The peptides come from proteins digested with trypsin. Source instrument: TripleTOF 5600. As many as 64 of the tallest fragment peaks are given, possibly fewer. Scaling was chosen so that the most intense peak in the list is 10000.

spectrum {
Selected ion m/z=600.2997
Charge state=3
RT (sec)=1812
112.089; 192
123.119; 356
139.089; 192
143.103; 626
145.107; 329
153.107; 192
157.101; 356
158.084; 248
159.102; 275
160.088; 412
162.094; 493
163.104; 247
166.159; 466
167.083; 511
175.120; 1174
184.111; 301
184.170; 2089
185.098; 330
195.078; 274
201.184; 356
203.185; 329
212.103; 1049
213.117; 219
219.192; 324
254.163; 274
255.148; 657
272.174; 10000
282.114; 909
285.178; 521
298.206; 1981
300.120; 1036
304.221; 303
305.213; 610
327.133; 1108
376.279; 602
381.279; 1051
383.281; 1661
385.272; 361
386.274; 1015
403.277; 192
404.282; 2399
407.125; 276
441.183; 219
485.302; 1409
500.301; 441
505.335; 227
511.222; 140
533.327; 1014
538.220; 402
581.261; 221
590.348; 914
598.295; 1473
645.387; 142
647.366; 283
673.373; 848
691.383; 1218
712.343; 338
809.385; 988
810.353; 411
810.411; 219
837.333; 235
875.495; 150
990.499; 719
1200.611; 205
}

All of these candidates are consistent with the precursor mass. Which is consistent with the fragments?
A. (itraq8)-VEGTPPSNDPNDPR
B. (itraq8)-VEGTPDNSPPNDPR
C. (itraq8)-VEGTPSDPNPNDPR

C

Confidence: confident
What each peak is: {"175.12": "y1", "272.17": "y2", "598.30": "y5", "712.34": "y6", "809.39": "y7", "404.28": "b1", "533.33": "b2", "590.35": "b3", "691.38": "b4", "875.50": "b6", "990.50": "b7", "254.16": "y2-H2O", "255.15": "y2-NH3", "185.10": "y3-H2O++", "581.26": "y5-NH3", "673.37": "b4-H2O", "376.28": "a1", "505.34": "a2", "212.10": "internal-PN", "300.12": "internal-PSD", "327.13": "internal-DPN", "112.09": "immonium R-NH3", "305.21": "tag ion"}